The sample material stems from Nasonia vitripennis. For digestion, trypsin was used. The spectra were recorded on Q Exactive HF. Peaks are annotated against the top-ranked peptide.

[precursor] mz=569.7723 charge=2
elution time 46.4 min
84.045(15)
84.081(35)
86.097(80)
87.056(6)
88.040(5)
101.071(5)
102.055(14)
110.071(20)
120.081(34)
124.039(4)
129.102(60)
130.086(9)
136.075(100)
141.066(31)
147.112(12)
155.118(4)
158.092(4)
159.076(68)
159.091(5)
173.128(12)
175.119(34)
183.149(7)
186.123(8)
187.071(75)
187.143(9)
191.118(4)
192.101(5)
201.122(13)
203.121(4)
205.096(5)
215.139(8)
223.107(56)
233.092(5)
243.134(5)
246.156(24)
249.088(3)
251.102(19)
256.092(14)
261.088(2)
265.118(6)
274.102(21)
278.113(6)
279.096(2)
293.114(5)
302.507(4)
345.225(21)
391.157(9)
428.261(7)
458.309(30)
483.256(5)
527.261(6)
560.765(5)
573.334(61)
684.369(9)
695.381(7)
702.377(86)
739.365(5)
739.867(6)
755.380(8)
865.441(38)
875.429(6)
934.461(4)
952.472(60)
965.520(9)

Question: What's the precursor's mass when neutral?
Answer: The m/z less the proton mass (1.00728), all multiplied by 2, is 1137.530 Da.

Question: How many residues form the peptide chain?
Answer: The peptide has 10 residues.

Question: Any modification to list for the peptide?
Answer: None to report.

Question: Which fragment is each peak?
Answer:
175.12: y1
246.16: y2
345.23: y3
458.31: y4
573.33: y5
702.38: y6
865.44: y7
952.47: y8
187.07: b2
274.10: b3
158.09: y1-NH3
684.37: y6-H2O
934.46: y8-H2O
256.09: b3-H2O
159.08: a2
560.77: parent-H2O++
223.11: int SY-CO
233.09: int SY-H2O
251.10: int SY
265.12: int YE-CO
293.11: int YE
84.05: imm. E-H2O
86.10: imm. L/I
88.04: imm. D
102.06: imm. E
136.08: imm. Y

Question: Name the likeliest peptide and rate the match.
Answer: GESYEDLVAR (prob. 99%)

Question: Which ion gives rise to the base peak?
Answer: The ion at m/z 136.075 is imm. Y, corresponding to the immonium ion of tyrosine.

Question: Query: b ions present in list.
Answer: b2 and b3.

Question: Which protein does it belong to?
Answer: 6-phosphofructo-2-kinase domain-containing protein (A0A7M7IX84), residues 364 to 373; it is shared, with other genes numbering 2.